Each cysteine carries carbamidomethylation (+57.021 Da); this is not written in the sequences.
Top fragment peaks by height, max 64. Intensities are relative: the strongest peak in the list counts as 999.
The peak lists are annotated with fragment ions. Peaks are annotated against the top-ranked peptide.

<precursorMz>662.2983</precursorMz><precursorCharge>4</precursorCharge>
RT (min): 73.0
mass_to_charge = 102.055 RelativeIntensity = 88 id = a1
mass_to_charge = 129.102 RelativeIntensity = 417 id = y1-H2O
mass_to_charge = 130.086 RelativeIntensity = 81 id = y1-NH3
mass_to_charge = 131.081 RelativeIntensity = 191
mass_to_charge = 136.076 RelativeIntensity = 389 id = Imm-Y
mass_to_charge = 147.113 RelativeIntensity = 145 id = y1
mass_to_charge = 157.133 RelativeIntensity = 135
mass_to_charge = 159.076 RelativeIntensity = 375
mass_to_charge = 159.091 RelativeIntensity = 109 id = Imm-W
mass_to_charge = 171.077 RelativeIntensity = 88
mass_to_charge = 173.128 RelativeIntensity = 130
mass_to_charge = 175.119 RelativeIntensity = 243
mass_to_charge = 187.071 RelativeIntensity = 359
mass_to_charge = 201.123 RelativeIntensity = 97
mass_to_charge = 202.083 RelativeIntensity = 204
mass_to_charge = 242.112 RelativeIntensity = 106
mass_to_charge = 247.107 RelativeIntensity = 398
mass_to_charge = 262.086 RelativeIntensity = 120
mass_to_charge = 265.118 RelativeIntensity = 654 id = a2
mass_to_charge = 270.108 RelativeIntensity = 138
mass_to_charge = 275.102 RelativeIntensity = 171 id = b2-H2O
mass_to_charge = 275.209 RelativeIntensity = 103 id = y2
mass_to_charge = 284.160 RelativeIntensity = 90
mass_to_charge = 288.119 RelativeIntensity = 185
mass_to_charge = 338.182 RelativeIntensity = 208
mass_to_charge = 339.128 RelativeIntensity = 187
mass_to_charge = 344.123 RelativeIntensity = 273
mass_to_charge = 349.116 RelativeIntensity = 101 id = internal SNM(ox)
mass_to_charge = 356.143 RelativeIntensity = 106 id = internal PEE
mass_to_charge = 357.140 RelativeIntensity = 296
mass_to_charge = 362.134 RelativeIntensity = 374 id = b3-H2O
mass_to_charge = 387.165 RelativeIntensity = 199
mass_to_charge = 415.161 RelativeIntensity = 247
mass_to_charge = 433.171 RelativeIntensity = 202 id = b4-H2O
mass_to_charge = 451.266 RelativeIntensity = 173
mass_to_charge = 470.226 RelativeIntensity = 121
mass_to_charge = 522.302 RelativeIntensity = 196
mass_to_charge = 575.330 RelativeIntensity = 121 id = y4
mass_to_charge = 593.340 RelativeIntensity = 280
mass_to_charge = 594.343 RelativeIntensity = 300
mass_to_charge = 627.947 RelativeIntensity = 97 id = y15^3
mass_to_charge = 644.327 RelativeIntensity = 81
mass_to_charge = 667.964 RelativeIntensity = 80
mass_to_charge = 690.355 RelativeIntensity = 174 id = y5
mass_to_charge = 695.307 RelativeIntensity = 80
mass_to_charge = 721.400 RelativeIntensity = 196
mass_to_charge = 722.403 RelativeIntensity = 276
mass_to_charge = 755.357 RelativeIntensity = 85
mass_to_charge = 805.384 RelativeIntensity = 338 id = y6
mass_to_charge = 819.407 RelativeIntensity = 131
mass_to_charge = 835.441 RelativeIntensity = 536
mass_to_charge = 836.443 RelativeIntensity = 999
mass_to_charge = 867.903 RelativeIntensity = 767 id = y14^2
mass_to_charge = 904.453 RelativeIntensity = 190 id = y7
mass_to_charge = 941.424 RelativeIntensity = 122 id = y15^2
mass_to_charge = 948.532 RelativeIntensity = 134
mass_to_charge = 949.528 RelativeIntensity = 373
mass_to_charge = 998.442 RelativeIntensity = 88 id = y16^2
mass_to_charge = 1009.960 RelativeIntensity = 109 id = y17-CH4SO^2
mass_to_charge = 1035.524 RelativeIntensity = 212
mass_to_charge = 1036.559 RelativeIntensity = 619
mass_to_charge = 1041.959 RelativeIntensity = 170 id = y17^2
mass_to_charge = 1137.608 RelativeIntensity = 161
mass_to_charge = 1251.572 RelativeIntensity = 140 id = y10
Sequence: EYSALSNM(ox)PEEKSEMVDDNWKK (confidence 0.99)
Mods: oxidation on M8
Intensity explained: 36%
Bonds covered: 11 of 21
From protein: Glutamyl aminopeptidase (Enpep, P16406)
Organism: Mus musculus
Residues the ladder does not order: E1-L5, P9-K12, S13-M15, N19-W20
Probable second peptide in the scan: DATSLNQAALYR, charge 2, m/z 661.84; its peaks: y1 175.119, b2 187.071, b3 288.119, y2 338.182, y3 451.266, y4 522.302, y5 593.340, y6 721.400, y7 835.441, y8 948.532

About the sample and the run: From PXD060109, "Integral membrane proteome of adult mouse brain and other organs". The sample was sourced from Mus musculus. The sample: genotype: wild type; material: kidney; extract: integral membrane fraction (carbonate-extracted); time: adult. Cleaved with trypsin.